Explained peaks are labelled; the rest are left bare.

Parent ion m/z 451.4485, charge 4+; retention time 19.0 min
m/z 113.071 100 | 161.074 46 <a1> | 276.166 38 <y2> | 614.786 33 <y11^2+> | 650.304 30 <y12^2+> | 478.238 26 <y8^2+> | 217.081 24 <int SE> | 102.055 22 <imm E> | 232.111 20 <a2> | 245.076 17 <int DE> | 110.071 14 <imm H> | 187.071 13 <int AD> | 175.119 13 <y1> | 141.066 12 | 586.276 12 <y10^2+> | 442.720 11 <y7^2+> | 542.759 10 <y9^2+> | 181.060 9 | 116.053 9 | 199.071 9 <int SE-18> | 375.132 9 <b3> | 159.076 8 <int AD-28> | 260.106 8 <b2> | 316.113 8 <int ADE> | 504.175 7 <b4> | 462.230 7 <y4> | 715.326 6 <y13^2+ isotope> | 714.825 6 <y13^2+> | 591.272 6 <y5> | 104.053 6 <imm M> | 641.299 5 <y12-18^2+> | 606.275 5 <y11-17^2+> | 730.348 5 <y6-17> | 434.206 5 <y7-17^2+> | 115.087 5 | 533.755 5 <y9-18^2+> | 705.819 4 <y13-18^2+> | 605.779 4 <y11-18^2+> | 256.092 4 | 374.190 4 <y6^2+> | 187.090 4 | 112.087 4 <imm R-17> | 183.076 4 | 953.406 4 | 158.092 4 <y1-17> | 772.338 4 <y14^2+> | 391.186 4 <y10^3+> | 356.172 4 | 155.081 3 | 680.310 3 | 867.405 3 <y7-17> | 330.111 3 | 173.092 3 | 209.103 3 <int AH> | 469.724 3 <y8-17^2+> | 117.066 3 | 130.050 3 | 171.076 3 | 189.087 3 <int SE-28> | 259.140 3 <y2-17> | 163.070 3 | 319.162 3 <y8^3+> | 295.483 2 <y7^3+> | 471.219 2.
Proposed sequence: (cam)-MADEAGSEAHREGETR, 0.70
Precursor neutral mass: 1801.765 Da

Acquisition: organism=Mus musculus. The study used heparin affinity proteomics to identify heparin-binding proteins in pancreas and plasma of normal mice and mice with caerulein-induced acute pancreatitis. This dataset covers the heparin-bound fraction of plasma from normal mice and mice with acute pancreatitis. Conditions of this sample: strain: CD1; material: plasma; extract: heparin-bound fraction; health: normal pancreas. For digestion, trypsin was used. These spectra were measured on Q Exactive.